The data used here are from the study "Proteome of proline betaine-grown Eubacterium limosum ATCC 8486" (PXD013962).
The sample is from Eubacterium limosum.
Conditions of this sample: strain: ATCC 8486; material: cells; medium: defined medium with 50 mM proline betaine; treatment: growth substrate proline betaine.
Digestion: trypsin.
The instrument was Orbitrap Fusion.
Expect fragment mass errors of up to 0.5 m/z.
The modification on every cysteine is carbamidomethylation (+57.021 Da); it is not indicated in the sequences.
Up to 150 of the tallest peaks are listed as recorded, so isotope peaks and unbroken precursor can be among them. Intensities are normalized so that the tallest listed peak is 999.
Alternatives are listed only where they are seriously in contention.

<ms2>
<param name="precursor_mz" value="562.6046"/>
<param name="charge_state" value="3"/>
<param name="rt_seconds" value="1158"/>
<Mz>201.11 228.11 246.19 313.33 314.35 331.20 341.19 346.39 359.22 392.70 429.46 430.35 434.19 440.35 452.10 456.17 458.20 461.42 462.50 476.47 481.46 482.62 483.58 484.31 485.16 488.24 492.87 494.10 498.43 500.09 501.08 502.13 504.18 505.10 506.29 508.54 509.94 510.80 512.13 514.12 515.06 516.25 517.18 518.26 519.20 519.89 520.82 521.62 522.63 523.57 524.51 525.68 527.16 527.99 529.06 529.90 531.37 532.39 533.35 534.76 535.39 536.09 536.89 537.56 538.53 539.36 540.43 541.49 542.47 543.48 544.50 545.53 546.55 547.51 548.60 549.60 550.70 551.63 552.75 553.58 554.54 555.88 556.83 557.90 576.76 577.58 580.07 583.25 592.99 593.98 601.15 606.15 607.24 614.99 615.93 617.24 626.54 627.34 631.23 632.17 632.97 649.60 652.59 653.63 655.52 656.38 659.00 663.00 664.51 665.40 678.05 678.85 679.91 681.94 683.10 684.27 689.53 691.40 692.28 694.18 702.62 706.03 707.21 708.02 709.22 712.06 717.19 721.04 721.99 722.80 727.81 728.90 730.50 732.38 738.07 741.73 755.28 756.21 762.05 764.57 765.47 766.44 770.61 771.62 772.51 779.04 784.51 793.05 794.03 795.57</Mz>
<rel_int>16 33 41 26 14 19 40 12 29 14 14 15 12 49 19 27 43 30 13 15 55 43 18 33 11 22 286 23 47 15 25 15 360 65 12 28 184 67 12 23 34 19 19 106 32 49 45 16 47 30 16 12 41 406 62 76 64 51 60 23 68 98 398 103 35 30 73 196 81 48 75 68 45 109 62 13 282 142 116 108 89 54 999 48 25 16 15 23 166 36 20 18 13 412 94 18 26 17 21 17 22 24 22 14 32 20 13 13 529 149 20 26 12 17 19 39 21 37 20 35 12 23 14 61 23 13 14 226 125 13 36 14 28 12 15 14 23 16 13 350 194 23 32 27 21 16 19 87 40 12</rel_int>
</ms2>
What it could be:
1) TGSLVVAHTEHEM[Oxidation]MK [50%]
2) TGSLVVAHTEHEMM[Oxidation]K [45%]
The site of the modification is ambiguous.
Neutral mass: 1684.792 Da
What each peak is, taking the likeliest candidate:
* 246.19 = b3
* 359.22 = b4
* 458.20 = b5
* 509.94 = y13^3
* 556.83 = p-H2O^3
* 614.99 = y10^2
* 664.51 = y11^2
* 721.04 = y12^2
* 764.57 = y13^2
* 793.05 = y14^2